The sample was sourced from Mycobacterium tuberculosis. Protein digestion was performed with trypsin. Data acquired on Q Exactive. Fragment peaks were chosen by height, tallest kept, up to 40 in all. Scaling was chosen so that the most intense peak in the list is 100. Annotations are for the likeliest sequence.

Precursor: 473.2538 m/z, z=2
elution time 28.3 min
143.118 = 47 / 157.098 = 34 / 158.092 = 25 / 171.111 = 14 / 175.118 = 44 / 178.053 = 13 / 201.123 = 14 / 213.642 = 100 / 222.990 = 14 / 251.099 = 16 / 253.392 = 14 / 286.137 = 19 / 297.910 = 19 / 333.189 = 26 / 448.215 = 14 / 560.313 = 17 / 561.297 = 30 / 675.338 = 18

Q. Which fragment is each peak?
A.
* 175.118 = y1 +R
* 333.189 = y3 +TG
* 448.215 = y4 +D
* 561.297 = y5 +I
* 157.098 = b2 +GV
* 286.137 = b3 +E
* 158.092 = y1-NH3

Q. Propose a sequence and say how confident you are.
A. GVEVIDTGR, 99%

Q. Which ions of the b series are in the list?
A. b2 and b3.

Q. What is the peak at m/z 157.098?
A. The peak at m/z 157.098 is b2: the first 2 residues (GV), charge 1+.

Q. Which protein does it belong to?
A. ATP synthase subunit beta (atpD, P9WPU5), residues 87 to 95.

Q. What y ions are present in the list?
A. y1, y3, y4 and y5.